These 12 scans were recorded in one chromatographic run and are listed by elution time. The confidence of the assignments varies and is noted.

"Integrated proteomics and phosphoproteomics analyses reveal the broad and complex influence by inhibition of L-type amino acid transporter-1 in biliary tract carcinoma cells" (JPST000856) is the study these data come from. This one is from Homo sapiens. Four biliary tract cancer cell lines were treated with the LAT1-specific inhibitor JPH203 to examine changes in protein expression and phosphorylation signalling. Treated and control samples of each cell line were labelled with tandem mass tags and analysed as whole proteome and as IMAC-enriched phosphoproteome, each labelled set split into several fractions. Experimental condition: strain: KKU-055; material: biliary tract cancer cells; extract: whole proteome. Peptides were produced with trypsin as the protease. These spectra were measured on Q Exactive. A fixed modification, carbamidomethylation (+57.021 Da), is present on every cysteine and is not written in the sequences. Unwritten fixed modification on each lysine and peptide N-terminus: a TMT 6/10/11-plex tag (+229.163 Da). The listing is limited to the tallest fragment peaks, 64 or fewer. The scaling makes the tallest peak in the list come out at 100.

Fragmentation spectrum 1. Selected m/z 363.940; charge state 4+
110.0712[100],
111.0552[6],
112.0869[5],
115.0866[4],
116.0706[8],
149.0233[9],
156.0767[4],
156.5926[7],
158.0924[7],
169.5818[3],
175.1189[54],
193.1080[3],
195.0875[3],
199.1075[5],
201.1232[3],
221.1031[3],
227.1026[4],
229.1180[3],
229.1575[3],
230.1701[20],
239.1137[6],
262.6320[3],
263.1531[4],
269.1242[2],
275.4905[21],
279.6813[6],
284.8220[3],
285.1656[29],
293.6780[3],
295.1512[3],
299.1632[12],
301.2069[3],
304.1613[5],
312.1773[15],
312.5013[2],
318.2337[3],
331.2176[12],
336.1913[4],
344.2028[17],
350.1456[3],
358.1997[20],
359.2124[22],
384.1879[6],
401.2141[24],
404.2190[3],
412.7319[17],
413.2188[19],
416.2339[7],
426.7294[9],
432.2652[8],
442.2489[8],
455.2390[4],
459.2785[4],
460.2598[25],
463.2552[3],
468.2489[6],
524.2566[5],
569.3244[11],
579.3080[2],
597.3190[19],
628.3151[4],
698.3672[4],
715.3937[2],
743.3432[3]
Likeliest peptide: ETHLDSQTHR - very high
Marked peaks:
imm(H) 110.0712
y1 175.1189
b2 460.2598
b1 359.2124
intact tag 230.1701
b3 597.3190
y2 312.1773
b3²⁺ 299.1632
a1 331.2176
a3 569.3244
a2 432.2652
b2-H2O 442.2489
y1-NH3 158.0924
y2²⁺ 156.5926
int. TH 239.1137
y4-NH3 524.2566
imm(R-NH3) 112.0869
y5 628.3151
y6 743.3432
y2-NH3 295.1512
int. TH-H2O 221.1031
y4-NH3²⁺ 262.6320
int. LD 229.1180
int. LD-CO 201.1232
b3-H2O 579.3080

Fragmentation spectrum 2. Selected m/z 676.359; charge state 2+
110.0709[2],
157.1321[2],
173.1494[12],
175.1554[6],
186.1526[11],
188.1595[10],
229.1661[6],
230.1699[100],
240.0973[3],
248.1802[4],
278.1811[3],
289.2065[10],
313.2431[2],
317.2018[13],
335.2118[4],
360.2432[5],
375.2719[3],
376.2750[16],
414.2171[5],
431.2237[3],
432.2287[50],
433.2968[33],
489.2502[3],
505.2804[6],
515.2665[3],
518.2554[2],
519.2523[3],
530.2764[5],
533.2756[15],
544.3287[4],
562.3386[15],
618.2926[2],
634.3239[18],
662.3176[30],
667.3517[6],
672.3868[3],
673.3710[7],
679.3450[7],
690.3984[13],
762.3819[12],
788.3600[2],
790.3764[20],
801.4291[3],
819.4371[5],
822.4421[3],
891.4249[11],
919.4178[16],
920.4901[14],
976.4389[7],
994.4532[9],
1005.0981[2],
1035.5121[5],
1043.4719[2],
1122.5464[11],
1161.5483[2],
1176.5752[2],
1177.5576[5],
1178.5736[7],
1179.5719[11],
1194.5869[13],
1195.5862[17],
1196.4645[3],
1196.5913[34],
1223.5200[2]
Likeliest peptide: SDTEQEGK - very high
Marked peaks:
intact tag 230.1699
b2 432.2287
y2 433.2968
b4 662.3176
b5 790.3764
a4 634.3239
y1 376.2750
b6 919.4178
b3 533.2756
y3 562.3386
y6 920.4901
y4 690.3984
b1 317.2018
a5 762.3819
a6 891.4249
a1 289.2065
b7 976.4389
y4-NH3 673.3710
a3 505.2804
parent-H2O²⁺ 667.3517
y7 1035.5121
y5 819.4371
b2-H2O 414.2171
y3-H2O 544.3287
b3-H2O 515.2665
y5-H2O 801.4291
y4-H2O 672.3868
y7²⁺ 518.2554

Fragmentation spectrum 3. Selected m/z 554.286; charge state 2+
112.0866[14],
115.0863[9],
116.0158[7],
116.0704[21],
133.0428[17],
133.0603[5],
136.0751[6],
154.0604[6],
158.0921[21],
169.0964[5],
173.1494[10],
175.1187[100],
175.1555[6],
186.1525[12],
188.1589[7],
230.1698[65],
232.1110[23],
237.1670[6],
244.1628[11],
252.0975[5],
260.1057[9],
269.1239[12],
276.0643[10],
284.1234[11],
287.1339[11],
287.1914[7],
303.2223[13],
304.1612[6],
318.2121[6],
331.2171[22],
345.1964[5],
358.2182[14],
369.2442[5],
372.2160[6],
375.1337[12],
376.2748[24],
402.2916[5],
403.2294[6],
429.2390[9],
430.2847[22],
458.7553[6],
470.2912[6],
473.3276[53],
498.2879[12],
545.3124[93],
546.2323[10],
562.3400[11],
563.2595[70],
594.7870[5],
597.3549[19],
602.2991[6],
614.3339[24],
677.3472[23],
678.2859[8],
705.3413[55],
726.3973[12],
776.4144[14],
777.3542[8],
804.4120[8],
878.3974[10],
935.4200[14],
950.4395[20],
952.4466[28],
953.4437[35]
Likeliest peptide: TVDCVER - high
Marked peaks:
y1 175.1187
b3 545.3124
y4 563.2595
intact tag 230.1698
b4 705.3413
a4 677.3472
int. CV-CO 232.1110
b2 430.2847
b1 331.2171
y1-NH3 158.0921
imm(C(cam)) 133.0428
imm(R-NH3) 112.0866
a5 776.4144
a1 303.2223
int. VDC 375.1337
y2-NH3 287.1339
y4-NH3 546.2323
int. DC 276.0643
int. CV 260.1057
b5 804.4120
y5 678.2859
y6 777.3542
y3 403.2294
y2 304.1612
a2 402.2916

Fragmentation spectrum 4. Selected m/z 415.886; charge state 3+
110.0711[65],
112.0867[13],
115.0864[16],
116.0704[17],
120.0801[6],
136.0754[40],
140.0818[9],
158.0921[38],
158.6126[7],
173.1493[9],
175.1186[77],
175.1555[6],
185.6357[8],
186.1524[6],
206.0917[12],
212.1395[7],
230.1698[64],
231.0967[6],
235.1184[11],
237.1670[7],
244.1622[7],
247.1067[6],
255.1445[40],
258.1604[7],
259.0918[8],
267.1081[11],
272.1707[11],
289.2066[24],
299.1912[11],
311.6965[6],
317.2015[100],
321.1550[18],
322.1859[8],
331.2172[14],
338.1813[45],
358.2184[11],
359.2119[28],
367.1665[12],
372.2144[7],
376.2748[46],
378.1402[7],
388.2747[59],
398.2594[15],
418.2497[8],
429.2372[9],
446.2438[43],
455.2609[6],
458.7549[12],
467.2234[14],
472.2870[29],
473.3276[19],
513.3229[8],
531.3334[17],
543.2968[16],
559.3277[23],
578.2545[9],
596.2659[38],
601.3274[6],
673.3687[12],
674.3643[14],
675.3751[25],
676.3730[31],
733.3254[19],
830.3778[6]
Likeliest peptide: SVPHEEYR - very high
Marked peaks:
b1 317.2015
y1 175.1186
imm(H) 110.0711
intact tag 230.1698
a2 388.2747
y2 338.1813
imm(Y) 136.0754
y1-NH3 158.0921
y4 596.2659
a1 289.2066
y5 733.3254
y2-NH3 321.1550
b2-H2O 398.2594
y3 467.2234
imm(R-NH3) 112.0867
y5²⁺ 367.1665
int. PH 235.1184
int. HE 267.1081
y4-H2O 578.2545
int. EE 259.0918
b3 513.3229
y6 830.3778
int. EE-CO 231.0967

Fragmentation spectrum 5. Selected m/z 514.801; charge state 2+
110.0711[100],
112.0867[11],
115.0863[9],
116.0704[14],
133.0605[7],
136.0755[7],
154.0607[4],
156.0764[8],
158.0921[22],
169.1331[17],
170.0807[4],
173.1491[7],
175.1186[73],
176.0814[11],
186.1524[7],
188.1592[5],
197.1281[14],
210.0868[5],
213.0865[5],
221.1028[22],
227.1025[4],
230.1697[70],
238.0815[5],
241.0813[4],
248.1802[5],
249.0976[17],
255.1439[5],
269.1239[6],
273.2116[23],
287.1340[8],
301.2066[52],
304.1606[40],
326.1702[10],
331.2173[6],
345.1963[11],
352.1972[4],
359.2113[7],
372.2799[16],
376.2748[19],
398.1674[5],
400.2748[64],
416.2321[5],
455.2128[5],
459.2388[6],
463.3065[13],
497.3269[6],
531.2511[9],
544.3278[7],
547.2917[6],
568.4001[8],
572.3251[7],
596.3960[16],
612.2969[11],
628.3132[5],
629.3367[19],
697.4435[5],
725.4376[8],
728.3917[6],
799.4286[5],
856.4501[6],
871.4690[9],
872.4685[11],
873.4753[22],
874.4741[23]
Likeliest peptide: GLPLDER - low
Marked peaks:
y1 175.1186
intact tag 230.1697
b2 400.2748
y2 304.1606
y1-NH3 158.0921
a2 372.2799
imm(R-NH3) 112.0867
y5-NH3 612.2969
int. PLD 326.1702
b5 725.4376
y2-NH3 287.1340
b3 497.3269
a5 697.4435
int. PLDE 455.2128

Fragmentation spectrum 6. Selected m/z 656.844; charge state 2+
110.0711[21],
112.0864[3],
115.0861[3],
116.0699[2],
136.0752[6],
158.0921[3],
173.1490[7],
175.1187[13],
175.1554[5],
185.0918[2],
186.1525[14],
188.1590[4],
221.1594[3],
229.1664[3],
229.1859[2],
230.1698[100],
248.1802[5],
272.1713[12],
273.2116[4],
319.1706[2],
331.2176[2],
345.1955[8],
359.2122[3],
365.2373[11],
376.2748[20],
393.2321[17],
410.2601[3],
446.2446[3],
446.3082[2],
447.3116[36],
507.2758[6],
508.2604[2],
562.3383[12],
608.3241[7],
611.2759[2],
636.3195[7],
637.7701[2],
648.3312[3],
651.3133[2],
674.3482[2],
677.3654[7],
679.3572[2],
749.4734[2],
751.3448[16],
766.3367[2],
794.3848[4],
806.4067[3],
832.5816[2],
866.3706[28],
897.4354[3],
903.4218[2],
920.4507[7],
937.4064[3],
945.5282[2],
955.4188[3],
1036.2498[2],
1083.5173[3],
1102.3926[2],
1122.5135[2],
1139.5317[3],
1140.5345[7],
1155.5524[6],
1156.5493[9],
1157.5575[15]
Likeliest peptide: YNEDDAK - very high
Marked peaks:
intact tag 230.1698
y2 447.3116
b5 866.3706
y1 376.2748
b1 393.2321
b4 751.3448
y3 562.3383
a1 365.2373
b3 636.3195
y4 677.3654
a3 608.3241
y6 920.4507
imm(Y) 136.0752
b2 507.2758
parent-NH3²⁺ 648.3312
y5 806.4067
b6 937.4064
y6-NH3 903.4218

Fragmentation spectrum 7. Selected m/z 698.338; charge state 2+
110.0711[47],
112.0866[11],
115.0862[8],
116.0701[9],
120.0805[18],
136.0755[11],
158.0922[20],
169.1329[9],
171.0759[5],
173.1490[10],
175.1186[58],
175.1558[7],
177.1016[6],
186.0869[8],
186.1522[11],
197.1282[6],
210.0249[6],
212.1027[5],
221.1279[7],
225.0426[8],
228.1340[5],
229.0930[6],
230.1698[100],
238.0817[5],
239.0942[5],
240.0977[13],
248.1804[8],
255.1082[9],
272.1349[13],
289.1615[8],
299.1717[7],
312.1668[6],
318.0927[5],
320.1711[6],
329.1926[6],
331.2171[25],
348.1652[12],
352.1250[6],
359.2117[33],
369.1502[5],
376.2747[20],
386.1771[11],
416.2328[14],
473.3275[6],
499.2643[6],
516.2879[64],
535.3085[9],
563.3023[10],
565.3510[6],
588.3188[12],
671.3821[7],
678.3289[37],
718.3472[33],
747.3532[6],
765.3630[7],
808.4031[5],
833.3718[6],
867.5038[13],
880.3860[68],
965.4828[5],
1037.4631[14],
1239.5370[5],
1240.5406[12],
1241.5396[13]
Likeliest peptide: EGFDSDINNR - very high
Marked peaks:
intact tag 230.1698
b6 880.3860
y4 516.2879
y1 175.1186
b4 678.3289
b1 359.2117
y6 718.3472
a1 331.2171
y1-NH3 158.0922
imm(F) 120.0805
b2 416.2328
y9 1037.4631
y2-NH3 272.1349
imm(R-NH3) 112.0866
y3-NH3 386.1771
b3 563.3023
a3 535.3085
y2 289.1615
b5 765.3630
b5-H2O 747.3532
y7 833.3718
y4-NH3 499.2643
int. NN 229.0930
int. IN 228.1340
int. DSD 318.0927

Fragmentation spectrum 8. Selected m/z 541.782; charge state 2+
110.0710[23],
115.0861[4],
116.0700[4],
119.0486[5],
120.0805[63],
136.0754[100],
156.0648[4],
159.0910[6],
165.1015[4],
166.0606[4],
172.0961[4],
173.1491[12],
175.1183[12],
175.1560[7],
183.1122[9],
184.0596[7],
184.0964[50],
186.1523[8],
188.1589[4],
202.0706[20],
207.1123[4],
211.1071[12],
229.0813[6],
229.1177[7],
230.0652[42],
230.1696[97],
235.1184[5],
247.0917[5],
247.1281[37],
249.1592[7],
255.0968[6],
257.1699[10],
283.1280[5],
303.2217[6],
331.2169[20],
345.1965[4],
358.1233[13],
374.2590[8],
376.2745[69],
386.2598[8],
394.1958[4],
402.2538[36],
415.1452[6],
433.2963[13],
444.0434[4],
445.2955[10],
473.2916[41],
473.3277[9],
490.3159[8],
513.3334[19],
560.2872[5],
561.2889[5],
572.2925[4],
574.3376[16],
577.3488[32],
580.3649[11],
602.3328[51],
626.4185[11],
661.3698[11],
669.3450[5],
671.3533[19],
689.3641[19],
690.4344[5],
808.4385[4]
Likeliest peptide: no peptide assigned

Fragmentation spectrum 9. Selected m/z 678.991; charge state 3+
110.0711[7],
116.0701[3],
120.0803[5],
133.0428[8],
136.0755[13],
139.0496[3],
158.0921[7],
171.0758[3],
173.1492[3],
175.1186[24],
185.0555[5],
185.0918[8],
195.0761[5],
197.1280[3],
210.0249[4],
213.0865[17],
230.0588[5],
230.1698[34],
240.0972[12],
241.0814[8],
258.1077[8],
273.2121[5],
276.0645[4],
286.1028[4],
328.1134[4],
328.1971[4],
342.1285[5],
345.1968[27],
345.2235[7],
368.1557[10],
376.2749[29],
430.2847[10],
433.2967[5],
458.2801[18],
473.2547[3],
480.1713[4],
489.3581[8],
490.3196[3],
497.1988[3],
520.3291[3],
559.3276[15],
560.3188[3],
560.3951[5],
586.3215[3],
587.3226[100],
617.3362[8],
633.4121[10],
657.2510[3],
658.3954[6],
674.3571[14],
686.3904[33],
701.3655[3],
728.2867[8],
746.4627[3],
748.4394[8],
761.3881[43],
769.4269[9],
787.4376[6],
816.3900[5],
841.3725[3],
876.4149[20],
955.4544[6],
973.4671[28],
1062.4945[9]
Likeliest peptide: DLEVTCDPDSGGSQGLR - very high
Marked peaks:
b3 587.3226
y8 761.3881
intact tag 230.1698
b4 686.3904
y10 973.4671
b1 345.1968
y1 175.1186
y9 876.4149
b2 458.2801
int. DP 213.0865
a3 559.3276
y7 674.3571
a2 430.2847
b5-H2O 769.4269
b7 1062.4945
int. DP-CO 185.0918
imm(C(cam)) 133.0428
y6 617.3362
y1-NH3 158.0921
y3 345.2235
a4 658.3954
b5 787.4376
y10-H2O 955.4544
int. CD 276.0645
y3-NH3 328.1971
int. DPD 328.1134
y5 560.3188

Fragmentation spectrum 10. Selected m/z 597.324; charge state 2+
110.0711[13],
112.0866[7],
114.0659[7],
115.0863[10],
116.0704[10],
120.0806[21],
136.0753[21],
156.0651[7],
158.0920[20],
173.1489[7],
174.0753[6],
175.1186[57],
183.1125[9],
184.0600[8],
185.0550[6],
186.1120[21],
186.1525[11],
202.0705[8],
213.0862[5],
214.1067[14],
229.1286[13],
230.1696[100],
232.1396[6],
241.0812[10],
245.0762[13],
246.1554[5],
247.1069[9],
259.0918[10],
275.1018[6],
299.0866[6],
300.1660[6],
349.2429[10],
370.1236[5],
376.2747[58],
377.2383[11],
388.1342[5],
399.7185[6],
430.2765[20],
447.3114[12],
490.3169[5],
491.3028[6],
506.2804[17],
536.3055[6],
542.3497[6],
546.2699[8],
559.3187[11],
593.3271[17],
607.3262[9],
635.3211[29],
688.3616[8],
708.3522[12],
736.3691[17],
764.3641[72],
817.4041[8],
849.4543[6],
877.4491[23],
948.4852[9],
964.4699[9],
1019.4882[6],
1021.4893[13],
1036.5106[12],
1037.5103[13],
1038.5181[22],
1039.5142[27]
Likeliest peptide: FEEELAAR - very high
Marked peaks:
intact tag 230.1696
b4 764.3641
y1 175.1186
b3 635.3211
b5 877.4491
imm(F) 120.0806
y4 430.2765
y1-NH3 158.0920
b2 506.2804
a4 736.3691
y2-NH3 229.1286
b1 377.2383
y5 559.3187
a1 349.2429
a3 607.3262
b6 948.4852
y6 688.3616
y7 817.4041
imm(R-NH3) 112.0866
y3-NH3 300.1660
a5 849.4543
y2 246.1554
int. EEE-H2O 370.1236
int. EEE 388.1342

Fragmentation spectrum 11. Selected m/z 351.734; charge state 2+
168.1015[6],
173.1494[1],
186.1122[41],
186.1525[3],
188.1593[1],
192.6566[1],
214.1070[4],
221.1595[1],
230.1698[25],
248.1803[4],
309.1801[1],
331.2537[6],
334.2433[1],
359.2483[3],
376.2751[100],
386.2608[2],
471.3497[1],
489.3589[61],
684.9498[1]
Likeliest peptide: no reliable match

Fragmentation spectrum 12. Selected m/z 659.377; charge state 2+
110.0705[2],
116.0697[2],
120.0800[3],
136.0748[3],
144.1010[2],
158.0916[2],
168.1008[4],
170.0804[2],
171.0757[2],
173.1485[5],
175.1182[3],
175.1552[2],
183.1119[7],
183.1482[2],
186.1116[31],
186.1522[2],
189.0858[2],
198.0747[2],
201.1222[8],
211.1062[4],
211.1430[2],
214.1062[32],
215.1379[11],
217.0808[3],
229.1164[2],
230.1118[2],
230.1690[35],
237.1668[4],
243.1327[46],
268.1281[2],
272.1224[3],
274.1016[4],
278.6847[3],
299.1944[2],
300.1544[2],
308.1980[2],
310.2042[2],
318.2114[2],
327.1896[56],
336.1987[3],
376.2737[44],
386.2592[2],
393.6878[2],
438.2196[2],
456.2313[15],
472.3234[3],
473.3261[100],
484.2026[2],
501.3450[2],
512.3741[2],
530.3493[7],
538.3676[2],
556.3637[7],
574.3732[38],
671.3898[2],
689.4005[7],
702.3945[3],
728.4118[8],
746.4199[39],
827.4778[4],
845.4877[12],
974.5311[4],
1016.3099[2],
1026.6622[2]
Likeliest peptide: no confident match